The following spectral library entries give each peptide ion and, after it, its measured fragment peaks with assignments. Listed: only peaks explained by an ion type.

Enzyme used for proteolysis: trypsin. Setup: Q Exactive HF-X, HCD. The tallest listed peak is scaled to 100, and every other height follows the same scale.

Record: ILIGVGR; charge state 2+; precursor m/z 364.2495
<peaks>
143.12|2 <int(IG-CO)>
158.09|3 <y1-NH3>
171.11|1 <int(IG)>
175.12|11 <y1>
199.18|61 <a2>
215.12|4 <y2-NH3>
227.18|28 <b2>
232.14|3 <y2>
251.16|3 <y5^2+>
314.19|1 <y3-NH3>
331.21|4 <y3>
371.21|2 <y4-NH3>
388.23|45 <y4>
484.29|4 <y5-NH3>
501.32|100 <y5>
</peaks>
Chance of being right: 0.99